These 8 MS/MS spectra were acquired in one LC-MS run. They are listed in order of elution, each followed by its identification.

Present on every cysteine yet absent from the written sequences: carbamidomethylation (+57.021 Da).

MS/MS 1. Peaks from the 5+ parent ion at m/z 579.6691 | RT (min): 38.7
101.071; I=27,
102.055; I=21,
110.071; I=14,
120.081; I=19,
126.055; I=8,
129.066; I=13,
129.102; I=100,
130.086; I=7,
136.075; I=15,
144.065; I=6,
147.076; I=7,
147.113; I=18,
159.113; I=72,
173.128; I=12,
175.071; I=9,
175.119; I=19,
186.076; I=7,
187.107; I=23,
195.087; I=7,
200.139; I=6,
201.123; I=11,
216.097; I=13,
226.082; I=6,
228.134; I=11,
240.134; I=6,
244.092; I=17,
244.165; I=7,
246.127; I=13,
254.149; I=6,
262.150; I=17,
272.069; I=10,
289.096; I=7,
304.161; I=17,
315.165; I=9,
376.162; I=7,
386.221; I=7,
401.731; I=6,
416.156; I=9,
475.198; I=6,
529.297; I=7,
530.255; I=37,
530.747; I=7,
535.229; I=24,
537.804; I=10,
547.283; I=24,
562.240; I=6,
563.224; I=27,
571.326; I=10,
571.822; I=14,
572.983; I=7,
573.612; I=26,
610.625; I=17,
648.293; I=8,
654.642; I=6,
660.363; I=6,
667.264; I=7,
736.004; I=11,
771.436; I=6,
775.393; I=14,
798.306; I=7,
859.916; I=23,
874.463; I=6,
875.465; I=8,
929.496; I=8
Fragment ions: y_1 +R (175.12); y_2 +E (304.16); y_4 +PE (530.26); y_6 +LK (771.44); y_6^2 (386.22); y_14^2 (859.92); y_14^3 (573.61); y_16^3 +DQ (654.64); b_2 +SV (187.11); b_3 +Q (315.17); b_4 +C (475.20); a_2 (159.11); Q immonium (101.07); E immonium (102.06); H immonium (110.07)
Leading candidate: SVQCLTNEDQPSHLCHTDLKPEER picked at isotope +1
Estimated confidence: 0.85
Competing matches: none in contention

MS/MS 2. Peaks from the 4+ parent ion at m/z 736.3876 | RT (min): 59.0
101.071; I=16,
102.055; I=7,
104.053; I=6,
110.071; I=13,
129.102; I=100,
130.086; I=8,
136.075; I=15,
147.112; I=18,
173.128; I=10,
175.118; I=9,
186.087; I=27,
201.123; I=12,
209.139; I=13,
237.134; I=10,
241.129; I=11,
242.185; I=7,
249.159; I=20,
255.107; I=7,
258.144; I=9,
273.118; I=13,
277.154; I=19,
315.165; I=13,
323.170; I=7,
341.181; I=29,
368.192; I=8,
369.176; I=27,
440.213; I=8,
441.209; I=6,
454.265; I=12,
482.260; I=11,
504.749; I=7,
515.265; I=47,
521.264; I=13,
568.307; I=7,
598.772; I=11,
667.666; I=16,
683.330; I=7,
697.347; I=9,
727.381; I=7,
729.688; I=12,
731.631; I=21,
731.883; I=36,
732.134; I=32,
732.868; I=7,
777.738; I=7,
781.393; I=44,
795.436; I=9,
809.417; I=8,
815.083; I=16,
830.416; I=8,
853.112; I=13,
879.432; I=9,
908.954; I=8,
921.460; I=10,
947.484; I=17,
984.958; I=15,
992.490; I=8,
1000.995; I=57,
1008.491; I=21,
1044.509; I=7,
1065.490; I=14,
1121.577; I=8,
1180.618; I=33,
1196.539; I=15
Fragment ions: y_1 +K (147.11); y_10 (921.46); y_11 +S (1008.49); y_11^2 (504.75); y_12 +L (1121.58); y_15^2 +SGQ (697.35); y_16^2 +A (732.87); y_17^2 +P (781.39); y_17^3 (521.26); y_20^2 +GPT (908.95); y_22^2 +PS (1001.00); y_22^3 (667.67); y_26^3 (815.08); b_2 +QG (186.09); b_3 +S (273.12); y_1-18 (129.10); y_1-17 (130.09); y_2-17 (201.12); y_22-17^2 (992.49); b_3-18 (255.11); b_4-18 (368.19); b_4-17 (369.18); b_5-17 (482.26); b_7-17 (683.33); b_8-18 (795.44); a_1 (101.07); parent-18^4 (731.63); parent-17^4 (731.88); LK internal (242.19); GSL internal (258.14); INS internal (315.17); PSGPT internal (440.21); PASGQ internal (441.21); parent-17^4 iso1 (732.13)
Leading candidate: QGSLINSLKPSGPTPASGQLSSGDKASGTAK picked at isotope +1
Estimated confidence: 0.90
Competing matches: none in contention

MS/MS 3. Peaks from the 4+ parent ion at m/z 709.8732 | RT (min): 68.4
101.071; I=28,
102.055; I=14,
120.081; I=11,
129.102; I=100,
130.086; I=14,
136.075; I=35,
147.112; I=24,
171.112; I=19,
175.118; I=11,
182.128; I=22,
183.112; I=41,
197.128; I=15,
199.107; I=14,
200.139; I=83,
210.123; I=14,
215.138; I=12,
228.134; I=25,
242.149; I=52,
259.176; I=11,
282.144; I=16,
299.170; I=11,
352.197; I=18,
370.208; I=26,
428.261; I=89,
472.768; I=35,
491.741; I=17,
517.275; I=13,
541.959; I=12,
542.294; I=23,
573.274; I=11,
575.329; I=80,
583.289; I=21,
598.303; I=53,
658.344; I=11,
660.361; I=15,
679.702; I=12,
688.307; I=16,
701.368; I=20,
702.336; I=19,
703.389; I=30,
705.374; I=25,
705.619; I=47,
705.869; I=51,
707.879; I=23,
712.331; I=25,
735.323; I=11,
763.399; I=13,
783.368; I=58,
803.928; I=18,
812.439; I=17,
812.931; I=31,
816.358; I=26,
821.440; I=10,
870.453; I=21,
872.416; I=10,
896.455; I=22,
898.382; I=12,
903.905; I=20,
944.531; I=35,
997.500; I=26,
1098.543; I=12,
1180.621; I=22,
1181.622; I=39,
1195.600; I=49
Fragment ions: y_1 +K (147.11); y_4 +YCI (583.29); y_5 +E (712.33); y_6 +A (783.37); y_7 +L (896.46); y_8 +T (997.50); y_9 +T (1098.54); y_10 +P (1195.60); y_10^2 (598.30); y_24^3 (870.45); b_2 +QV (228.13); b_16^2 (821.44); y_1-18 (129.10); y_1-17 (130.09); b_2-18 (210.12); b_6-18^2 (299.17); b_15-17^2 (763.40); b_16-18^2 (812.44); b_16-17^2 (812.93); a_1 (101.07); a_2 (200.14); parent-18^4 (705.37); parent-17^4 (705.62); E immonium (102.06); Y immonium (136.08); parent-17^4 iso1 (705.87)
Leading candidate: QVSATKAEAEKDGVKVPTTLAEYCIK
Estimated confidence: 0.90
Competing matches: none in contention
Mass error: -1.8 ppm

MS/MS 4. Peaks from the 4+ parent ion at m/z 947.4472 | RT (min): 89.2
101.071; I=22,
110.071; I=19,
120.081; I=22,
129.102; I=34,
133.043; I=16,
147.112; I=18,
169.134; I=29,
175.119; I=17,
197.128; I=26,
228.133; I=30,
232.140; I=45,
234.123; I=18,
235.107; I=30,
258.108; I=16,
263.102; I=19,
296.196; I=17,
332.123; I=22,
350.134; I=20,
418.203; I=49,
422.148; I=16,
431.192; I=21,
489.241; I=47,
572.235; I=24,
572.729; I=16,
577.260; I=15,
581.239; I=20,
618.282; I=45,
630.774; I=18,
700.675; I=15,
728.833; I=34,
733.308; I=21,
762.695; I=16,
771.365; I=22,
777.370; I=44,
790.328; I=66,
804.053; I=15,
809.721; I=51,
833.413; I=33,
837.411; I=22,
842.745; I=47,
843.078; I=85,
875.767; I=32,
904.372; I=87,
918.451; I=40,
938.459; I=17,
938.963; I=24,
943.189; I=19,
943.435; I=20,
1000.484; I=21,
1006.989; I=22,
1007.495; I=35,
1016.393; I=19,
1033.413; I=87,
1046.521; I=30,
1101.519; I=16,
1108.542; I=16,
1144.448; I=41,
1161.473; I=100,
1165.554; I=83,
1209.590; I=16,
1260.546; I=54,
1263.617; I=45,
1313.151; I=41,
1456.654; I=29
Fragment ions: y_1 +R (175.12); y_2 +G (232.14); y_4 +GE (418.20); y_5 +A (489.24); y_6 +E (618.28); y_7 +D (733.31); y_8 +G (790.33); y_9 +N (904.37); y_10 +E (1033.41); y_11 +Q (1161.47); y_11^2 (581.24); y_12 +V (1260.55); y_12^2 (630.77); y_14 +PV (1456.65); y_14^2 (728.83); b_2 +DF (263.10); b_3 +S (350.13); b_5 +VQ (577.26); b_16^2 (938.46); b_17^2 +H (1006.99); b_18^3 +S (700.68); b_20^2 +TE (1165.55); b_20^3 (777.37); b_21^3 +P (809.72); b_22^2 +V (1263.62); b_22^3 (842.75); b_23^2 +V (1313.15); b_23^3 (875.77); b_24^3 +Q (918.45); y_10-17 (1016.39); y_11-17 (1144.45); y_11-18^2 (572.24); y_11-17^2 (572.73); b_3-18 (332.12); b_4-18 (431.19); a_2 (235.11); PV-28 internal (169.13); PV internal (197.13); VQ internal (228.13); QE internal (258.11); PVV internal (296.20); Q immonium (101.07); H immonium (110.07); F immonium (120.08); b_22^3 iso1 (843.08); b_16^2 iso1 (938.96); b_17^2 iso1 (1007.50)
Leading candidate: DFSVQIKFPDREENAVHSTEPVVQENGDEAGEGR picked at isotope +1
Estimated confidence: 0.90
Competing matches: none in contention

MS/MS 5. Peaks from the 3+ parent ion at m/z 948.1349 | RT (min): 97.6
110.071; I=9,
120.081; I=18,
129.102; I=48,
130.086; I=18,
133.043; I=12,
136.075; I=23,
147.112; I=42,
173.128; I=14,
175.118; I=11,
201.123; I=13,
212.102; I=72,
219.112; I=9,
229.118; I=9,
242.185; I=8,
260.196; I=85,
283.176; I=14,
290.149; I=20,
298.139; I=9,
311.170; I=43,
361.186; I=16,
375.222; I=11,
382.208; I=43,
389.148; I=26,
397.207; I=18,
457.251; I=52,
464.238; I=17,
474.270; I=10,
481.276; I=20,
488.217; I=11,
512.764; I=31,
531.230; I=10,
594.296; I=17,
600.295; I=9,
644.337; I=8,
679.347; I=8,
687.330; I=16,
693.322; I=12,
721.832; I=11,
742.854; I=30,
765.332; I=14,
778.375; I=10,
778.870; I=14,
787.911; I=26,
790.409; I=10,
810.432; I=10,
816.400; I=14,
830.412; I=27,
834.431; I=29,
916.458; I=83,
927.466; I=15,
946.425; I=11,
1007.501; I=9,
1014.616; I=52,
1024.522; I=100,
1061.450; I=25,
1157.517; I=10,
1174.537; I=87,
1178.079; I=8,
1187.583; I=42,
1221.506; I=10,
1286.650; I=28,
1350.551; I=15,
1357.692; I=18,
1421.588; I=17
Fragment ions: y_1 +K (147.11); y_2 +L (260.20); y_3 +D (375.22); y_7 (790.41); y_8 +H (927.47); y_8^2 (464.24); y_9 +P (1024.52); y_9^2 (512.76); y_10 +Y (1187.58); y_10^2 (594.30); y_11 +V (1286.65); y_12 +A (1357.69); y_12^2 (679.35); y_15^2 +PNV (834.43); b_2 +ID (229.12); b_3 +C (389.15); b_4 +V (488.22); b_8 (946.43); b_9 +D (1061.45); b_9^2 (531.23); b_10 +I (1174.54); b_12^2 +PN (693.32); b_13^2 +V (742.85); b_14^2 +A (778.38); y_1-18 (129.10); y_1-17 (130.09); y_2-18 (242.19); y_9-17 (1007.50); b_10-17 (1157.52); a_2 (201.12); PN internal (212.10); PNV internal (311.17); PNVA internal (382.21); PNVAV internal (481.28); PNVAVY internal (644.34); H immonium (110.07); C(cam) immonium (133.04); Y immonium (136.08); b_14^2 iso1 (778.87)
Leading candidate: IDCVSKNEDIPNVAVYPHNGMIDLK picked at isotope +1
Estimated confidence: 0.90
Competing matches: none in contention

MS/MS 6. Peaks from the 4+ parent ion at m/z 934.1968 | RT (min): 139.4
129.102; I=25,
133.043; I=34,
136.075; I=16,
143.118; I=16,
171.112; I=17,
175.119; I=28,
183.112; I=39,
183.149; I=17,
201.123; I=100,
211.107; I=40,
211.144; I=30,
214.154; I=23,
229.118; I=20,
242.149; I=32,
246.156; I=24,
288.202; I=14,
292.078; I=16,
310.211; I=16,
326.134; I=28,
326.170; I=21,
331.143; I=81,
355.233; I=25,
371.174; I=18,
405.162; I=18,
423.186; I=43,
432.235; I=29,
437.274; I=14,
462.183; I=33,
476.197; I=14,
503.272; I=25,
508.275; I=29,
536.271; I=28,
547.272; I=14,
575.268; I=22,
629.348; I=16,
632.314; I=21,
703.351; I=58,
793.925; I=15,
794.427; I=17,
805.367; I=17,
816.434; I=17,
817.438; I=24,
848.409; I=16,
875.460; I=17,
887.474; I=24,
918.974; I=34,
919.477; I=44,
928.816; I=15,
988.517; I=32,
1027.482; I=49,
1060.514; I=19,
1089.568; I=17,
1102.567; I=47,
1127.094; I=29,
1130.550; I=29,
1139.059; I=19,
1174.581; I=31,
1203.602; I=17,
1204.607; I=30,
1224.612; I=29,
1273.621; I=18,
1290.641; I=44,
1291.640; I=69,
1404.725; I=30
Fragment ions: y_1 +R (175.12); y_2 +L (288.20); y_11^2 (629.35); y_14^2 +SEI (793.93); y_15^2 +Y (875.46); y_16^2 +S (918.97); y_20^2 (1102.57); y_22^2 +ED (1224.61); y_30^4 (848.41); b_2 +EV (229.12); b_2-18 (211.11); b_3-18 (326.13); b_4-18 (423.19); b_5-18 (536.27); a_2 (201.12); PLV internal (310.21); DPL internal (326.17); Y immonium (136.08); y_14^2 iso1 (794.43); y_16^2 iso1 (919.48)
Leading candidate: EVDPLVYN[Deamidated]MSHEDPGNVSYSEIGGLSEQIRELR
Estimated confidence: 0.85
Competing matches: none in contention
Mass error: +0.1 ppm

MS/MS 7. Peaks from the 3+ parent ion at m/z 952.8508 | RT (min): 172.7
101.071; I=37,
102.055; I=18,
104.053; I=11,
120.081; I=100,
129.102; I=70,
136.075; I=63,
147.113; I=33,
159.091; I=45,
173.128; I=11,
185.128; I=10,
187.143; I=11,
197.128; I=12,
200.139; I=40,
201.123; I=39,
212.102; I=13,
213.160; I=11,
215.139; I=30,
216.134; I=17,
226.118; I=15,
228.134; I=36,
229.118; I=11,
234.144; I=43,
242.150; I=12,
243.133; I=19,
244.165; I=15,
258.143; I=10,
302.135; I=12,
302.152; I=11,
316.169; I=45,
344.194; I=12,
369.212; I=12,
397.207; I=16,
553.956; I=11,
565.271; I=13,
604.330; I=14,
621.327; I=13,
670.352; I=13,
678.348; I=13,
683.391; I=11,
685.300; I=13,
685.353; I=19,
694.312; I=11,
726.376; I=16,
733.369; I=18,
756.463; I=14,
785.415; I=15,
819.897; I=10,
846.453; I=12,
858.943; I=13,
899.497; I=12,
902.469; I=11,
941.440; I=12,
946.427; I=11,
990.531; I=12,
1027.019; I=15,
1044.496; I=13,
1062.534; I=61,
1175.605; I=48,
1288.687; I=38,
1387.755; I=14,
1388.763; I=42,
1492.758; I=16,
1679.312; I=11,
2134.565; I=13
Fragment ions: y_1 +K (147.11); y_2 +S (234.14); y_5 +QEI (604.33); y_6 +E (733.37); y_7 +L (846.45); y_9 +DT (1062.53); y_10 +L (1175.61); y_11 +L (1288.69); y_12 +V (1387.76); b_2 +SK (216.13); b_3 +Q (344.19); b_7 (785.42); b_11^2 (621.33); b_12^2 +Q (685.35); y_1-18 (129.10); b_13-17^2 (726.38); Q immonium (101.07); E immonium (102.06); y_12 iso1 (1388.76)
Leading candidate: SKQALQELTQNQVVLLDTLEQEISK picked at isotope +1
Estimated confidence: 0.90
Competing matches: none in contention

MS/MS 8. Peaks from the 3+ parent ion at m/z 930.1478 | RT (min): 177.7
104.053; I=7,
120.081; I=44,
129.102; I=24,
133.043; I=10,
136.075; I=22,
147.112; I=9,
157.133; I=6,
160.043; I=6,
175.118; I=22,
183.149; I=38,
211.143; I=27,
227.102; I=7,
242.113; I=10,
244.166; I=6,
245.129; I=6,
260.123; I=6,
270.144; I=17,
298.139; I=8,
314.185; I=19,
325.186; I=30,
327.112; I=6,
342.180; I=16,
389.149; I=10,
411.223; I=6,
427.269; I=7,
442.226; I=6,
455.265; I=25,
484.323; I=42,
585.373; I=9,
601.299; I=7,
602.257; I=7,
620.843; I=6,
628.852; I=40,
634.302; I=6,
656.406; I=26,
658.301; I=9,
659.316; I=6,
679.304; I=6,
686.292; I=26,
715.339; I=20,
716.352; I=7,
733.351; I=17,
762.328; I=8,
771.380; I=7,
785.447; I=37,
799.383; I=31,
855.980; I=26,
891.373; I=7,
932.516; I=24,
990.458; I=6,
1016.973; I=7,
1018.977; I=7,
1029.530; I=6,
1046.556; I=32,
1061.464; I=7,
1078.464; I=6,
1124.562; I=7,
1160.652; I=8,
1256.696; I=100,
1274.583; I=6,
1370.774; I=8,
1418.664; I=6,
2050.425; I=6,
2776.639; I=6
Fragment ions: y_1 +R (175.12); y_4 +PIV (484.32); y_5 +T (585.37); y_6 +A (656.41); y_7 +E (785.45); y_8 +F (932.52); y_9 +N (1046.56); y_11 +PL (1256.70); y_11^2 (628.85); y_15^2 (855.98); b_3 +SAT (260.12); b_7 (733.35); y_9-17 (1029.53); b_3-18 (242.11); b_6-18 (602.26); b_7-18 (715.34); LP-28 internal (183.15); LP internal (211.14); PF internal (245.13); ATP internal (270.14); PLN internal (325.19); PPF internal (342.18); PPFI internal (455.27); PLNFE internal (601.30); PSCPPF internal (686.29); F immonium (120.08); C(cam) immonium (133.04)
Leading candidate: SATLCSLPSCPPFIPLNFEATPIVR picked at isotope +1
Estimated confidence: 0.90
Competing matches: none in contention

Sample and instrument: Species sampled: Homo sapiens. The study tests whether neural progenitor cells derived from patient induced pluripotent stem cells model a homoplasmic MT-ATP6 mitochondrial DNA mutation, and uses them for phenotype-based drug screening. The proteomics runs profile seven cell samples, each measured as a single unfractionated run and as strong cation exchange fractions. The sample: method: strong cation exchange fractionation; extract: strong cation exchange peptide fraction; fraction: SCX fraction 5. enzyme=trypsin. Fragmentation mode: HCD.